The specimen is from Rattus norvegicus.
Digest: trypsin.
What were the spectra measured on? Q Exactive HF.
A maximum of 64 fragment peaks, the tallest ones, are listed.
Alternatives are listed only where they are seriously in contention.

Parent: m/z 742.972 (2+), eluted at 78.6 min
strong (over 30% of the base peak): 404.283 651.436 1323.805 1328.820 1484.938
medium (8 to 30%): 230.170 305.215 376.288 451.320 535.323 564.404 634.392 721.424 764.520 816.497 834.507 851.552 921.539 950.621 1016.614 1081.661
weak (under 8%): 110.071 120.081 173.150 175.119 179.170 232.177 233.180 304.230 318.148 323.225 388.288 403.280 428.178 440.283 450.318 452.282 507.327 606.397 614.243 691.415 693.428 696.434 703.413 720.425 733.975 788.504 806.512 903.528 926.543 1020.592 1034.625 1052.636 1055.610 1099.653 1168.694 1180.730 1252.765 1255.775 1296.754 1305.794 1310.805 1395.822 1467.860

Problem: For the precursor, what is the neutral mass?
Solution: 1483.929 Da = 2 × (m/z − 1.00728).

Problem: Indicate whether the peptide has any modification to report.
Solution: Yes, the peptide bears a TMTpro tag on the N-terminus and a TMTpro tag on K8.

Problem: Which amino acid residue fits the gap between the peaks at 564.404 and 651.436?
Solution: For a gap of 87.032, the match is serine (S), with residue mass 87.032.

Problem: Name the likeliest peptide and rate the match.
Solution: [+304.2071]-VMVSISLK[+304.2071] (0.99)

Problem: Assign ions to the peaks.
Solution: 451.320 y1 +K[+304.2071] | 564.404 y2 +L | 651.436 y3 +S | 764.520 y4 +I | 851.552 y5 +S | 950.621 y6 +V | 1081.661 y7 +M | 404.283 b1 +[+304.2071]-V | 535.323 b2 +M | 634.392 b3 +V | 721.424 b4 +S | 834.507 b5 +I | 921.539 b6 +S | 1034.625 b7 +L | 703.413 b4-H2O | 816.497 b5-H2O | 903.528 b6-H2O | 1016.614 b7-H2O | 376.288 a1 | 507.327 a2 | 606.397 a3 | 693.428 a4 | 806.512 a5 | 1484.938 precursor | 318.148 internal-MVS | 305.215 cleaved tag

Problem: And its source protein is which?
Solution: Actin-related protein 2/3 complex subunit 2 (Arpc2, P85970), residues 55 to 62; number of other genes with the same peptide: 1.

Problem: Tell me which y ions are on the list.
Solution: y1, y2, y3, y4, y5, y6 and y7.